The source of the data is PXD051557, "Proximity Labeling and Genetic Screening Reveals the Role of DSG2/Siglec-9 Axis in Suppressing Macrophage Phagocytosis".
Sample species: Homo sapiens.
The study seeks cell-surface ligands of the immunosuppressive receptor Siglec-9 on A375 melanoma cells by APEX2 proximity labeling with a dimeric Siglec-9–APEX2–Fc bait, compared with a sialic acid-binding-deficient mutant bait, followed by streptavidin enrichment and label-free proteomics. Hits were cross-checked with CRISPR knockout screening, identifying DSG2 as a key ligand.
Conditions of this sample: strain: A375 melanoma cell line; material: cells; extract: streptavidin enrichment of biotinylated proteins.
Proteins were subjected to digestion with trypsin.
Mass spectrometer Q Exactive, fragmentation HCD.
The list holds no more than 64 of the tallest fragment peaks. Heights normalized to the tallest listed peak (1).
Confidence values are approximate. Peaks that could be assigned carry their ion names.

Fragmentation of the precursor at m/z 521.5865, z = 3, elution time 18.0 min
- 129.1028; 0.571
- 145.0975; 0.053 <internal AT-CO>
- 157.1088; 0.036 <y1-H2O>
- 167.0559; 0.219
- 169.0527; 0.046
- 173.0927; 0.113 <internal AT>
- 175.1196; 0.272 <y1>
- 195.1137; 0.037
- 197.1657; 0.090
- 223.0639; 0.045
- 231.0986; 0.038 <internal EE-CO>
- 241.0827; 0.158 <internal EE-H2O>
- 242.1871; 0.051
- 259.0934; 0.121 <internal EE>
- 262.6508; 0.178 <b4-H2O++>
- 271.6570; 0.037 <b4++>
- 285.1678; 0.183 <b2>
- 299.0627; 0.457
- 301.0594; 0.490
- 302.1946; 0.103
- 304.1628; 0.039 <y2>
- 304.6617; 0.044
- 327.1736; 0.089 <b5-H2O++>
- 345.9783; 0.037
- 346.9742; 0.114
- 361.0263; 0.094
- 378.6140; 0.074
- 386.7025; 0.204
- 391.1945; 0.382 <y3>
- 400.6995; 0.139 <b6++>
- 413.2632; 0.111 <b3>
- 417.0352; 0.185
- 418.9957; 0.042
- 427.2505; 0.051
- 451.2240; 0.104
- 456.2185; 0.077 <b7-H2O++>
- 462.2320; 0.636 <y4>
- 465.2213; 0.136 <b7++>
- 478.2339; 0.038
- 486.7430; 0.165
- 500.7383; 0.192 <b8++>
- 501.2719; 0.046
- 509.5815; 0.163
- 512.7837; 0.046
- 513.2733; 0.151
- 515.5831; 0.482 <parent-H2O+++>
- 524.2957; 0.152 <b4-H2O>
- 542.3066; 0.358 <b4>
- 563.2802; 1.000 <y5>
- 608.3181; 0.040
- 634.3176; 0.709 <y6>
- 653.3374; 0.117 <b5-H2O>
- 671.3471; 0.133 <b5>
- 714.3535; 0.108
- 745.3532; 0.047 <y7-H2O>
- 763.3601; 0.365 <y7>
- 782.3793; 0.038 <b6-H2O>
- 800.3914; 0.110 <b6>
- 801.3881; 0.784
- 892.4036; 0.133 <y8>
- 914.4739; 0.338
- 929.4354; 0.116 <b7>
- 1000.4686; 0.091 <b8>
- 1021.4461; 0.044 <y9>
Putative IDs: {"RQKEEEEATASER": "confident, 99%"}
Modifications: none; Theoretical neutral mass: 1561.7332 Da; Error: +2.8 ppm; Matched intensity: 58%; Bond coverage: 11 of 12; Protein's organism: Homo sapiens; Stretches of unproven order: R1-Q2